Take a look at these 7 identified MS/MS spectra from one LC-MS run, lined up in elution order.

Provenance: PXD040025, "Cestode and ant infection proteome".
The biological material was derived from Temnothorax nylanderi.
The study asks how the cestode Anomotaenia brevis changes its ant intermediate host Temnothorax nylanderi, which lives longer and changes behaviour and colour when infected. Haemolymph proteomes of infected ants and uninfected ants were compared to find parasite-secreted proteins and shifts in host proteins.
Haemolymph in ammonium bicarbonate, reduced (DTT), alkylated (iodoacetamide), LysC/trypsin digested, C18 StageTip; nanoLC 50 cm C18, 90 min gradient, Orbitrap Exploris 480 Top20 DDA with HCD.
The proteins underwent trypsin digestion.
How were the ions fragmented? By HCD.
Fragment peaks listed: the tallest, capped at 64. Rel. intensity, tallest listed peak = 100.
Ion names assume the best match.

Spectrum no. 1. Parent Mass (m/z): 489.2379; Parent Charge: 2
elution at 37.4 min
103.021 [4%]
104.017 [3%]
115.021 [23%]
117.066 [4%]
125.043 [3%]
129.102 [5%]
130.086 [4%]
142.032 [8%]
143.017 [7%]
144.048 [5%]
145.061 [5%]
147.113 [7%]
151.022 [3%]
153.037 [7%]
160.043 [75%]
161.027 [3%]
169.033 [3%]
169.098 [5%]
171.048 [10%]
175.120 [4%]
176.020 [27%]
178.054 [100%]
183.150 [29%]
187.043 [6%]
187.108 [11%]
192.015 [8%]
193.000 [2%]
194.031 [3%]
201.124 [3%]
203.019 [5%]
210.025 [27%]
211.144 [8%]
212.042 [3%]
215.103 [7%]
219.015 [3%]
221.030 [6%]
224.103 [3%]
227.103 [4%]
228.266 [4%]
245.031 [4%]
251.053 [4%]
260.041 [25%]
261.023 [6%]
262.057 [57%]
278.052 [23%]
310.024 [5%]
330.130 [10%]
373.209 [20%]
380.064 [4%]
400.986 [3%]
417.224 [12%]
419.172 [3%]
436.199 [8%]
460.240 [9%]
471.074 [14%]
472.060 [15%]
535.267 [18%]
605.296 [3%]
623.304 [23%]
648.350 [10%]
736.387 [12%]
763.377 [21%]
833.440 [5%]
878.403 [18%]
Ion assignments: y1 at 175.120 | y3 at 436.199 | y4 at 535.267 | y5 at 648.350 | y6 at 763.377 | y7 at 878.403 | b2 at 215.103 | b3 at 330.130 | y3-17 at 419.172 | a2 at 187.108
Peptide matches:
- VDDIVC[Carbamidomethyl]TR [90%]
Modified residues: carbamidomethylation on C6; Elemental formula: C39H68N12O15S; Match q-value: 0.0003; Residues the ladder does not order: C6-T7

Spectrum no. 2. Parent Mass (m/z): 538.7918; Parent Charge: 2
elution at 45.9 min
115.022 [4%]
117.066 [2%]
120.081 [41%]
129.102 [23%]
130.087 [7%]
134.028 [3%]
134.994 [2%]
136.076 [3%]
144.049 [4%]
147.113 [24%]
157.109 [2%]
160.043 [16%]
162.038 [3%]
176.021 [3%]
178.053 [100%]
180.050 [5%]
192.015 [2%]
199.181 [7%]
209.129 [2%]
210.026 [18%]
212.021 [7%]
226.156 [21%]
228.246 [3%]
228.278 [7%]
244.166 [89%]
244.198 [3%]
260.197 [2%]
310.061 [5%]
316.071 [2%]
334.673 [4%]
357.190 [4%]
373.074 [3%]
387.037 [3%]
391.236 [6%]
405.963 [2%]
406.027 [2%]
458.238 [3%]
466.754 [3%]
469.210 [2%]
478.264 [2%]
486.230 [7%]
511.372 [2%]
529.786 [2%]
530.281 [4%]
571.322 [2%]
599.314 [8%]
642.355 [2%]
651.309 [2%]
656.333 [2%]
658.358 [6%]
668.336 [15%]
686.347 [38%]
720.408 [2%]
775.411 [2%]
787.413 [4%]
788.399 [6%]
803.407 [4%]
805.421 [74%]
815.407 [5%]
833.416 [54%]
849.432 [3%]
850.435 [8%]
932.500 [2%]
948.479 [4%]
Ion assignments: y1 at 147.113 | y2 at 244.166 | y3 at 391.236 | y4 at 478.264 | y7 at 849.432 | b3 at 357.190 | b4 at 486.230 | b5 at 599.314 | b6 at 686.347 | b7 at 833.416 | y1-18 at 129.102 | y1-17 at 130.087 | y2-18 at 226.156 | b4-17 at 469.210 | b6-18 at 668.336 | b6-18^2+ at 334.673 | b7-18 at 815.407 | a4 at 458.238 | a5 at 571.322 | a7 at 805.421 | precursor-18^2+ at 529.786 | precursor-17^2+ at 530.281 | imm F at 120.081
Peptide matches:
- RAEELSFPK [99%]
Modified residues: none; Elemental formula: C48H77N13O15; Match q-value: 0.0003; Residues the ladder does not order: R1-A2

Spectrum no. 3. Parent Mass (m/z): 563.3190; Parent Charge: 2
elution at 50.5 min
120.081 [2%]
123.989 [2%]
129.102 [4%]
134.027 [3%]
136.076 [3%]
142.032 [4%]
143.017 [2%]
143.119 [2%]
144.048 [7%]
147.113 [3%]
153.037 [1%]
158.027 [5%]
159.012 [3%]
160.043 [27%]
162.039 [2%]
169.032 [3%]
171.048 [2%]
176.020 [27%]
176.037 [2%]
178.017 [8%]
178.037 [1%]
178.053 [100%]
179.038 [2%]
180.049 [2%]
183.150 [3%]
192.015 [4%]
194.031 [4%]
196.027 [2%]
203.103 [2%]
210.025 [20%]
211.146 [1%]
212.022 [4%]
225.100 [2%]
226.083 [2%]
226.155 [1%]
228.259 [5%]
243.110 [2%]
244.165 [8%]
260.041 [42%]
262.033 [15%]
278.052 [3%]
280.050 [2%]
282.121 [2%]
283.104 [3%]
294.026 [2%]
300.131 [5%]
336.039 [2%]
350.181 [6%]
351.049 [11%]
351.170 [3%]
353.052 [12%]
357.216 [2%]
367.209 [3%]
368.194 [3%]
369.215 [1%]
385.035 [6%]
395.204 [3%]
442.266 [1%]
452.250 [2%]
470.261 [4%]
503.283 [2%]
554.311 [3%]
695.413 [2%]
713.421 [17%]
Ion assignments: y1 at 147.113 | y2 at 244.165 | y5 at 503.283 | y7 at 713.421 | y7^2+ at 357.216 | y9^2+ at 442.266 | b2 at 243.110 | b3 at 300.131 | y1-18 at 129.102 | y2-18 at 226.155 | y7-18 at 695.413 | b2-18 at 225.100 | b2-17 at 226.083 | b3-18 at 282.121 | b3-17 at 283.104 | b4-18 at 395.204 | precursor-18^2+ at 554.311
Peptide matches:
- QNGIPISATPK [90%]
Modified residues: none; Elemental formula: C49H84N14O16; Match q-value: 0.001; Residues the ladder does not order: Q1-N2, P5-I6, S7-T9

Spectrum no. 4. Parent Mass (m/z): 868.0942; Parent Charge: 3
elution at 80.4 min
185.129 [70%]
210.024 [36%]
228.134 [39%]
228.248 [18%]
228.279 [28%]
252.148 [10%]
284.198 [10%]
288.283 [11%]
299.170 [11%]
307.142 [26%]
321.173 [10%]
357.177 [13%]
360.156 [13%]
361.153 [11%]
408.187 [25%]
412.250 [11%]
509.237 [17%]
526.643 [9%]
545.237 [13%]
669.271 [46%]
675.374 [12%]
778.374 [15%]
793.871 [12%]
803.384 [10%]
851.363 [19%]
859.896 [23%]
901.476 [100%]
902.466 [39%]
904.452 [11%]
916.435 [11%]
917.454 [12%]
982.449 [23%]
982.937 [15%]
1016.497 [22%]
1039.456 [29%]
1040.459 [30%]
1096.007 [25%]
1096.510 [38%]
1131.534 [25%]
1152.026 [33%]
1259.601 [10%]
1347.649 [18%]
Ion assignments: y4^2+ at 252.148 | y6 at 675.374 | y8 at 901.476 | y9 at 1016.497 | y10 at 1131.534 | y11 at 1259.601 | y15^2+ at 859.896 | y16^2+ at 916.435 | y18^2+ at 1039.456 | y19^2+ at 1096.007 | b2 at 185.129 | b3 at 284.198 | b4 at 412.250 | y14-17^2+ at 793.871 | internal AVQ at 299.170 | internal QLD at 357.177 | internal LDM at 360.156 | y19^2+ isotope at 1096.510
Peptide matches:
- LAVQLDMIDEQSKDDPETAQTVR [99%]
Modified residues: none; Elemental formula: C108H180N30O42S; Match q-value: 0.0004; Residues the ladder does not order: L1-A2, D6-M7, D9-S12, P16-E17, T18-A19, Q20-R23

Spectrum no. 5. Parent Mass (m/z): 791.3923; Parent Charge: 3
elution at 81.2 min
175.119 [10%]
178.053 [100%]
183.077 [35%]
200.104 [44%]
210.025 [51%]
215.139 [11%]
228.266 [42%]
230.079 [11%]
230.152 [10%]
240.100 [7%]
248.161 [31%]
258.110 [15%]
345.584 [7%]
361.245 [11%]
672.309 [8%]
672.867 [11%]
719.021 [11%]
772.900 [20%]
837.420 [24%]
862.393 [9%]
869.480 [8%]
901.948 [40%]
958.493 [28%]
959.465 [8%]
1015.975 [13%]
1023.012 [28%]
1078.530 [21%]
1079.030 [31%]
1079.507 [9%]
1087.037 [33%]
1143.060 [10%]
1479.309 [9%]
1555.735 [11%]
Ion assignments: y2 at 248.161 | y3 at 361.245 | y12^2+ at 672.867 | y14^2+ at 772.900 | y15^2+ at 837.420 | y16^2+ at 901.948 | y17^2+ at 958.493 | y18^2+ at 1023.012 | y19^2+ at 1087.037 | b2 at 200.104 | y2-18 at 230.152 | y19-17^2+ at 1078.530 | b2-17 at 183.077 | internal IT at 215.139 | internal QE-18 at 240.100 | internal QE at 258.110 | y19-17^2+ isotope at 1079.030
Peptide matches:
- AQQELEEAEERADLAEQAITK [90%]
Modified residues: none; Elemental formula: C98H162N28O40; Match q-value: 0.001; Residues the ladder does not order: A1-Q2, A8-E9, E10-A18, T20-K21

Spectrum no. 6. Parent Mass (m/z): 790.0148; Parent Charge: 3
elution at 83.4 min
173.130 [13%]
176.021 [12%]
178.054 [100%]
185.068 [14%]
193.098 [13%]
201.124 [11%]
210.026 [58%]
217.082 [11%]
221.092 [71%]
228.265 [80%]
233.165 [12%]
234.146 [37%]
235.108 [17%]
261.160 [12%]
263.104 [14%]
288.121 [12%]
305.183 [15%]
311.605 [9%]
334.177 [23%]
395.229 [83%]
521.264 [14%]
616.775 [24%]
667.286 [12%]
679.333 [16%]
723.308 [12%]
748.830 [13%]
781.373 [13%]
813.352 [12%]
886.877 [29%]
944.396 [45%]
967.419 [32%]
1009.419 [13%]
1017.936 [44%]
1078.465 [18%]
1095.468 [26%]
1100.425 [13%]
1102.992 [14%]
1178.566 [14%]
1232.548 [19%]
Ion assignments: y2 at 234.146 | y3 at 305.183 | y5 at 521.264 | y7 at 679.333 | y9 at 967.419 | y10 at 1095.468 | y11 at 1232.548 | y11^2+ at 616.775 | y12^2+ at 667.286 | y13^2+ at 748.830 | y14^2+ at 813.352 | y15^2+ at 886.877 | y16^2+ at 944.396 | y17^2+ at 1017.936 | y19^2+ at 1102.992 | b2 at 221.092 | b3 at 334.177 | y10-17 at 1078.465 | y17-17^2+ at 1009.419 | a2 at 193.098 | internal SE at 217.082 | internal LF-28 at 233.165 | internal FD-28 at 235.108 | internal LF at 261.160 | internal FD at 263.104 | internal SEA at 288.121
Peptide matches:
- YGLFDFEYTHQC[Carbamidomethyl]QGTSEASK [99%]
Modified residues: carbamidomethylation on C12; Elemental formula: C104H146N26O36S; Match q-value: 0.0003; Residues the ladder does not order: C12-Q13, G14-T15, S16-E17, S19-K20

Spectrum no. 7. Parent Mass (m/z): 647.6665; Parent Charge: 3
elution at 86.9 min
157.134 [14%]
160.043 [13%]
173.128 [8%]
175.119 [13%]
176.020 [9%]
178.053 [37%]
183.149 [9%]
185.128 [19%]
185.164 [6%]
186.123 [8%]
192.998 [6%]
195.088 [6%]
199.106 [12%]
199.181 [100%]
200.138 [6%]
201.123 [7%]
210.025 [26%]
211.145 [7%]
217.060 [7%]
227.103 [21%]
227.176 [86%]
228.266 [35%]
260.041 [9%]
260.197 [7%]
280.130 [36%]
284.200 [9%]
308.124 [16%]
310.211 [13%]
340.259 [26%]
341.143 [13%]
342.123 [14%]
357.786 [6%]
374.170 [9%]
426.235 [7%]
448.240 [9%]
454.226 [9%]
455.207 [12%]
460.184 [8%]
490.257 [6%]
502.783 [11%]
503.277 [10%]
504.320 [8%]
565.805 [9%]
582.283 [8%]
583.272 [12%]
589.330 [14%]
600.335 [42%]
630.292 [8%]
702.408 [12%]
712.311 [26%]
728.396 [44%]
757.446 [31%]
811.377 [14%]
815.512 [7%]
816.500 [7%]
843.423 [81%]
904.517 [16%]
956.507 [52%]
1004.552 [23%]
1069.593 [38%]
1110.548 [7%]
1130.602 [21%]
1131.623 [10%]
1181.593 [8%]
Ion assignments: y4 at 448.240 | y7 at 757.446 | y8 at 904.517 | y10 at 1130.602 | y10^2+ at 565.805 | b2 at 195.088 | b3 at 342.123 | b4 at 455.207 | b5 at 583.272 | b6 at 712.311 | b7 at 811.377
Peptide matches:
- GHM[Oxidation]IQEVPEFPLVVSDK [90%]
Modified residues: oxidation on M3; Elemental formula: C87H137N21O27S; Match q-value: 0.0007; Residues the ladder does not order: G1-H2, P8-E9, P11-V13, V14-K17
Probable co-eluting peptide: LILIDGAPDQLK/2 at m/z 648.39, with b2 at 227.176 | y2 at 260.197 | b3 at 340.259 | y5 at 600.335 | y7 at 728.396 | y8 at 843.423 | y9 at 956.507 | y10 at 1069.593